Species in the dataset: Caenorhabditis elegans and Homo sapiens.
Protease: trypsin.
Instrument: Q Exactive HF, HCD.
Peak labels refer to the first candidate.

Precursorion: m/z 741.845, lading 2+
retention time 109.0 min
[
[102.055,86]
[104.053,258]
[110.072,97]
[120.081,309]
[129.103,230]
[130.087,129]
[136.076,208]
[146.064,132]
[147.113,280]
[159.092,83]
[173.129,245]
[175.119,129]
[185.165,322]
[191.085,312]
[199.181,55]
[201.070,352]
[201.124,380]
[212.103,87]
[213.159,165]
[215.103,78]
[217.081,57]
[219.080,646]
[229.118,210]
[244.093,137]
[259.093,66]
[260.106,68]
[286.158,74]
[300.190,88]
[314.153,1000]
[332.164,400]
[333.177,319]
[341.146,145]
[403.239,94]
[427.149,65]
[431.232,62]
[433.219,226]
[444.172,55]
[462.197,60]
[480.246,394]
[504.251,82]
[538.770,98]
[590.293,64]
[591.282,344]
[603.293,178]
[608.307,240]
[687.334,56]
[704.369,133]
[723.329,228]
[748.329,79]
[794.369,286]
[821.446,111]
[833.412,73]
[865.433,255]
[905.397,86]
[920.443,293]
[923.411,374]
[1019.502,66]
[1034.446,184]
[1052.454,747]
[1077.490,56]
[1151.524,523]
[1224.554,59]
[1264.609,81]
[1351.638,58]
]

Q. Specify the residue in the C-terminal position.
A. K (lysine).

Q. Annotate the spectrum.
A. 314.153 b3-H2O | 1052.454 y9 | 219.080 b2 | 1151.524 y10 | 332.164 b3 | 480.246 y4 | 201.124 internal SI | 923.411 y8 | 201.070 b2-H2O | 591.282 y5-NH3 | 185.165 internal IV-CO | 333.177 y3 | 191.085 a2 | 120.081 immonium F | 794.369 y7 | 147.113 y1 | 104.053 immonium M | 173.129 internal SI-CO | 608.307 y5 | 129.103 y1-H2O | 723.329 y6 | 229.118 internal VE | 1034.446 y9-H2O | 213.159 internal IV | 244.093 internal DQ | 130.087 y1-NH3 | 403.239 a4 | 300.190 internal SIV | 905.397 y8-H2O | 102.055 immonium E | 1264.609 y11 | 259.093 internal EE | 590.293 y5-H2O | 431.232 b4 | 462.197 internal ADQF | 1351.638 y12 | 444.172 internal EADQ

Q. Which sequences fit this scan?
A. MSIVEEADQFGEK (99%)

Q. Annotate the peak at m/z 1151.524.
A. That peak, m/z 1151.524, is y10: the last 10 residues (VEEADQFGEK), charge 1+.

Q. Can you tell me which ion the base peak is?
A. The annotation at m/z 314.153 is b3-H2O, which stands for the first 3 residues (MSI), charge 1+ after loss of water.

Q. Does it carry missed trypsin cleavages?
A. None were missed.